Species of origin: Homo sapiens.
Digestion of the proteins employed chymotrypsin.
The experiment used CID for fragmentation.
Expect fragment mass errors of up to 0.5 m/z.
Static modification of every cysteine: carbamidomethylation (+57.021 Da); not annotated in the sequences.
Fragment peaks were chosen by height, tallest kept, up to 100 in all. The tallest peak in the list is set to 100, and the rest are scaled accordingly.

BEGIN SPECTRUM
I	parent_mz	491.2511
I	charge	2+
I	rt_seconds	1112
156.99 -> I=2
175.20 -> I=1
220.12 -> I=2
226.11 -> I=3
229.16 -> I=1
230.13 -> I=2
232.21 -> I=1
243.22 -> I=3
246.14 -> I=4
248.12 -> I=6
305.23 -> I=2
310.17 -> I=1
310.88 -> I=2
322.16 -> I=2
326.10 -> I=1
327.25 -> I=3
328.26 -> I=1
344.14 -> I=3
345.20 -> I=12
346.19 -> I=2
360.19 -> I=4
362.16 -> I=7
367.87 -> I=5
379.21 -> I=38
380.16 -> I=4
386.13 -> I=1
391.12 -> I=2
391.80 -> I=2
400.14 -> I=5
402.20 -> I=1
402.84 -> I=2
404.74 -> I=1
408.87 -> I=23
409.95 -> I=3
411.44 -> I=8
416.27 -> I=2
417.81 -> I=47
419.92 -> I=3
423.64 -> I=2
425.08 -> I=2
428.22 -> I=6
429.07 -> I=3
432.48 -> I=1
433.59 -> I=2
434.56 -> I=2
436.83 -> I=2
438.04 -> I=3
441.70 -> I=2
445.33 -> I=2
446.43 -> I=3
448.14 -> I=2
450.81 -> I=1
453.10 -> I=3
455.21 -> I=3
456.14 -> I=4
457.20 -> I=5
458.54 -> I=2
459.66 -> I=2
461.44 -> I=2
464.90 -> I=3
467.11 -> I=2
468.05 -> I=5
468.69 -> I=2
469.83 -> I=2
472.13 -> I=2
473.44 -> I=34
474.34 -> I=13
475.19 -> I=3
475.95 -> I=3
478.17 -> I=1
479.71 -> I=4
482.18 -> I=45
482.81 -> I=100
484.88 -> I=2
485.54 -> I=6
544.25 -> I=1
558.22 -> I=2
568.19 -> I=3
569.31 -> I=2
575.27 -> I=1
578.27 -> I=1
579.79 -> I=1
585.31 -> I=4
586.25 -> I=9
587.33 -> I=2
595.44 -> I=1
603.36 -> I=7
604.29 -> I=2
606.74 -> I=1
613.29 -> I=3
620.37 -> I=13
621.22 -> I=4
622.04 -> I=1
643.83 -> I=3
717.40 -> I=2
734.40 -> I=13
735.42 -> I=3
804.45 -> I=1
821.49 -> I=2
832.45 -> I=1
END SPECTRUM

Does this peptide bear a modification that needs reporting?
No reportable modification.

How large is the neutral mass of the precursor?
Applying (m/z − 1.00728) × 2 yields 980.488 Da.

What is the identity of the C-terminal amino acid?
Phenylalanine, i.e. F.

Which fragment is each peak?
379.21  y3+
620.37  y5+
734.40  y6+
821.49  y7+
411.44  y7++
248.12  b2+
408.87  b7++
305.23  y2-NH3+
717.40  y6-NH3+
230.13  b2-H2O+
344.14  b3-H2O+
345.20  b3-NH3+
472.13  b4-H2O+
585.31  b5-H2O+
586.25  b5-NH3+
220.12  a2+
482.18  prec-H2O++
380.16  y3+ 13C
587.33  b5-NH3+ 13C
621.22  y5+ 13C
735.42  y6+ 13C

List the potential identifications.
CSNKIGRF - 99%

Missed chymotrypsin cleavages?
Missed cleavages: none.

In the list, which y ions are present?
y3, y5, y6 and y7.

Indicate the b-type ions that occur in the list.
b2 and b7.